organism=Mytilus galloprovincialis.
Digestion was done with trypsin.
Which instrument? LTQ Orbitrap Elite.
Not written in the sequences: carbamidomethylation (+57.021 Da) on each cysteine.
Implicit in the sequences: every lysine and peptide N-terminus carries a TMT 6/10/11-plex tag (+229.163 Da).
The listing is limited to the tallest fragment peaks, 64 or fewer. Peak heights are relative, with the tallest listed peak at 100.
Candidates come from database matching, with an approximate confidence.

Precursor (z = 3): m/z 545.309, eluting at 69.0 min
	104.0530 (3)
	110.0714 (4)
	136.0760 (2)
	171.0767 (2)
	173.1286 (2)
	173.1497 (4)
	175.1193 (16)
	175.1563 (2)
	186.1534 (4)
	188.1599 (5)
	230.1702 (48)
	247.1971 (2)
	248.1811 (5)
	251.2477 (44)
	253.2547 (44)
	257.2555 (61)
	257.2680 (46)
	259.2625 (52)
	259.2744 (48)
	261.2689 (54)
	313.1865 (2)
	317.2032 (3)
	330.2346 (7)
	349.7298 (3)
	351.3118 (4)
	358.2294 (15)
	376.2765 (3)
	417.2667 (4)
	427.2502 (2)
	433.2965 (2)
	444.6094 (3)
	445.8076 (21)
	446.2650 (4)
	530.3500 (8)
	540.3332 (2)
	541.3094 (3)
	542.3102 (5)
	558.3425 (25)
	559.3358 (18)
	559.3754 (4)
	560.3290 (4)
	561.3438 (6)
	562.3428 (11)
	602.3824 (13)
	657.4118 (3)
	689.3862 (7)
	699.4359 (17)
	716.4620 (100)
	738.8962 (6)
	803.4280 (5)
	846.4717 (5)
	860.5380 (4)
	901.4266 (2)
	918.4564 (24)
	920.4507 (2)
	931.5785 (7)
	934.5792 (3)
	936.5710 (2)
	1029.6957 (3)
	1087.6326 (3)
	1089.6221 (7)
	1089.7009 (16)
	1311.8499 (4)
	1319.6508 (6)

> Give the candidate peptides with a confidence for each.
1. QSLMNDPSKR | 0.99

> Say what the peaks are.
y1 at 175.1193, y4 at 716.4620, b1 at 358.2294, b3 at 558.3425, b4 at 689.3862, b5 at 803.4280, b6 at 918.4564, y3-NH3 at 602.3824, y4-NH3 at 699.4359, y4-H2O(2+) at 349.7298, b2-H2O at 427.2502, b3-H2O at 540.3332, b6-NH3 at 901.4266, a1 at 330.2346, a2 at 417.2667, a3 at 530.3500, imm. M at 104.0530, cleaved tag at 230.1702